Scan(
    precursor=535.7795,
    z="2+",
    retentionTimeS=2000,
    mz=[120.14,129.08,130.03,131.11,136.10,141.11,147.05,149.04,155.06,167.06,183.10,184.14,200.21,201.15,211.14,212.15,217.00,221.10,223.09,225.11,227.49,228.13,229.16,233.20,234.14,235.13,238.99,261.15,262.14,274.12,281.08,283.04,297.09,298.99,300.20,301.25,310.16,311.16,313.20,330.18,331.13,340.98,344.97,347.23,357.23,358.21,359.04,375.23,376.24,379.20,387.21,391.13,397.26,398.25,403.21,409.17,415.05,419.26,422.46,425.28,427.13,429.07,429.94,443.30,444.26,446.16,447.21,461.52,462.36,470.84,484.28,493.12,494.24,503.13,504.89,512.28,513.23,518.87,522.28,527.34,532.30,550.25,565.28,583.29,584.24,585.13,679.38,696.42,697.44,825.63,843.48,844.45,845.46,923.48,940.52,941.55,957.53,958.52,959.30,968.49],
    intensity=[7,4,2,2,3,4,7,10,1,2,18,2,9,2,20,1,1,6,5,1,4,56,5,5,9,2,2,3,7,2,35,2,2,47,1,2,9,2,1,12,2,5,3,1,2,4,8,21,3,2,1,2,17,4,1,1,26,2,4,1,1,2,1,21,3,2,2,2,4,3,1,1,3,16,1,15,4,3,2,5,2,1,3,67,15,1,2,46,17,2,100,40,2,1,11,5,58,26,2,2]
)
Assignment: INFLADSYK (prob. 99%)
Chemical formula: C50H75N11O15 | Monoisotopic mass: 1069.5444 Da | Precursor mass error: +0.0 ppm | Share of listed intensity explained: 62% | Source protein: Methyl-accepting chemotaxis sensory transducer (Ccel_3226, B8I0W0) | Order taken from the database: none
Peaks accounted for:
| m/z | ion |
|---|---|
| 120.14 | imm F |
| 129.08 | y1-18 |
| 136.10 | imm Y |
| 147.05 | y1 |
| 200.21 | a2 |
| 211.14 | b2-17 |
| 228.13 | b2 |
| 310.16 | y2 |
| 358.21 | b3-17 |
| 375.23 | b3 |
| 376.24 | b3 13C |
| 397.26 | y3 |
| 398.25 | y3 13C |
| 494.24 | y4-18 |
| 512.28 | y4 |
| 513.23 | y4 13C |
| 565.28 | y5-18 |
| 583.29 | y5 |
| 584.24 | y5 13C |
| 696.42 | y6 |
| 697.44 | y6 13C |
| 843.48 | y7 |
| 844.45 | y7 13C |
| 940.52 | y8-17 |
| 941.55 | y8-17 13C |
| 957.53 | y8 |
| 958.52 | y8 13C |

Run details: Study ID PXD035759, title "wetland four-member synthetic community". Sample conditions: organism: Ruminiclostridium cellulolyticum + Desulfovibrio vulgaris + Methanospirillum hungatei + Methanosaeta concilii; strain: H10 + Hildenborough + JF-1 + GP6; material: cells (quad-culture cell pellet); medium: modified VM medium with 10 g/L cellulose. Protease used: trypsin. Run on LTQ Orbitrap Elite, fragmented with HCD. Fragment masses are of low resolution, good to about 0.5 m/z.